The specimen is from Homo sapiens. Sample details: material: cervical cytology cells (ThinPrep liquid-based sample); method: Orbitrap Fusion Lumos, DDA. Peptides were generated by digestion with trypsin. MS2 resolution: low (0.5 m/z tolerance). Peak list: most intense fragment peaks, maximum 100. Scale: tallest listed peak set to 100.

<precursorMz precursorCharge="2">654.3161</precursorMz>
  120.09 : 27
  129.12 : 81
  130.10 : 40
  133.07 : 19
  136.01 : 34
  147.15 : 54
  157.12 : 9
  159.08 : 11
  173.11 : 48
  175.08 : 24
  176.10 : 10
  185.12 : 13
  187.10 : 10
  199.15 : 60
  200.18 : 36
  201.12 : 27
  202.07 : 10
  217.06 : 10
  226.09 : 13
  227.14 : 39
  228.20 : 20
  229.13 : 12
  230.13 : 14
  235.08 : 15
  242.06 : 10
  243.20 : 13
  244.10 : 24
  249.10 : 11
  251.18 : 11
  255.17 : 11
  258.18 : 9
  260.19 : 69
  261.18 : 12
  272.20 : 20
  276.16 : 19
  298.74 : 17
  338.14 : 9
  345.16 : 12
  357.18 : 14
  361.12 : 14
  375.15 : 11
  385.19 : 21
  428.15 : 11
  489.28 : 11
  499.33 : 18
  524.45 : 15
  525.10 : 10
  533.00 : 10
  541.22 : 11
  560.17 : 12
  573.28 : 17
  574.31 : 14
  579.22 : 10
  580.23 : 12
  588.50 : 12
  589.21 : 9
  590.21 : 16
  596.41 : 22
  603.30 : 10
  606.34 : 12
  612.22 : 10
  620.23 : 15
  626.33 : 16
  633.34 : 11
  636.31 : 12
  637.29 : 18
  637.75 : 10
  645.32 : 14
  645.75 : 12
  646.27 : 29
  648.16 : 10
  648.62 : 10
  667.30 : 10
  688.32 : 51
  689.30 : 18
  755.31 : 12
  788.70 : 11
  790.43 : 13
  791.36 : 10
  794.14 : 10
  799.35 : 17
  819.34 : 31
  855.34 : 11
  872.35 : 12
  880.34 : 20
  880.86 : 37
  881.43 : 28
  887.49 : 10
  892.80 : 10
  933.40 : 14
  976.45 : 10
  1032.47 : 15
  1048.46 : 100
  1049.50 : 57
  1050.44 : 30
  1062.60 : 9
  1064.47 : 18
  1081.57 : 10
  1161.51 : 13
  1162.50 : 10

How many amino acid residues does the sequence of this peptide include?
The peptide has 11 residues.

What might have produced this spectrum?
SRSEIDMNDIK, 99%

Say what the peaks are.
129.12 y(1)-H2O | 147.15 y(1) | 226.09 b(2)-H2O | 227.14 b(2)-NH3 | 243.20 y(2)-NH3 | 244.10 b(2) | 260.19 y(2) | 357.18 y(3)-H2O | 375.15 y(3) | 489.28 y(4) | 573.28 b(5) | 603.30 y(5)-NH3 | 620.23 y(5) | 645.32 precursor-H2O 2+ | 688.32 b(6) | 689.30 b(6) isotope | 819.34 b(7) | 933.40 b(8) | 1048.46 b(9) | 1049.50 b(9) isotope | 1064.47 y(9) | 1161.51 b(10) | 1162.50 b(10) isotope

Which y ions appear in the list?
y1, y2, y3, y4, y5 and y9.

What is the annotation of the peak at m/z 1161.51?
That peak, m/z 1161.51, is b(10): the first 10 residues (SRSEIDMNDI), charge 1+.

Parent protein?
Annexin A1 (ANXA1, P04083), residues 302 to 312.

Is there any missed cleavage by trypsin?
No cut occurred after R2, so the count is 1.